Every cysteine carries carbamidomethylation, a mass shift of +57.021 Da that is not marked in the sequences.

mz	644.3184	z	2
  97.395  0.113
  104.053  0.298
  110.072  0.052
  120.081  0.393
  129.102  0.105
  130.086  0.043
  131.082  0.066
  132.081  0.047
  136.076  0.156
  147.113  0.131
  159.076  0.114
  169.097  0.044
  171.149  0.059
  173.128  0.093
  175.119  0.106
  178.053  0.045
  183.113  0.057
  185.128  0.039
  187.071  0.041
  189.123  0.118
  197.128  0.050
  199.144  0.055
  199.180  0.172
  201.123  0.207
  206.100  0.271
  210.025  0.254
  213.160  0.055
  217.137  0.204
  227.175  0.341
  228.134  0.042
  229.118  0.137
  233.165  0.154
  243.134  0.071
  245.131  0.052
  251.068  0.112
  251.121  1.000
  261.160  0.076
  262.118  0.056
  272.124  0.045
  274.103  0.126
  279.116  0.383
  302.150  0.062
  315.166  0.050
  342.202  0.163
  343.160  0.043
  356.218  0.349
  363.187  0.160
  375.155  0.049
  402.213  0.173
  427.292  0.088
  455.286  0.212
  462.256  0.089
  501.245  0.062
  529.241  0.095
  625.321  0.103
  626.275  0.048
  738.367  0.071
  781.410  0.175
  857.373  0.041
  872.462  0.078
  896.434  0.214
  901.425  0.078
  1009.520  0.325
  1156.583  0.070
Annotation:
147.113,y1
363.187,y3
462.256,y4
625.321,y5
781.410,y7
896.434,y8
1009.520,y9
1156.583,y10
279.116,b2
129.102,y1-H2O
130.086,y1-NH3
251.121,a2
201.123,int(LD-CO)
229.118,int(LD)
233.165,int(FL-CO)
261.160,int(FL)
272.124,int(DGV)
104.053,immonium M
120.081,immonium F
136.076,immonium Y
Ranking:
1. MFLDGVYVSEK [99%]
Mods: none
Formula: C59H90N12O18S
Calculated monoisotopic mass: 1286.6217 Da
Error: +0.4 ppm
Order not shown by the fragments: G5-V6, S9-E10

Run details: Source organism: Porites lobata. The sample: material: coral fragment; extract: host S9 post-mitochondrial protein fraction, tryptic digest. The peptides result from digestion with trypsin. These are HCD spectra acquired on Q Exactive.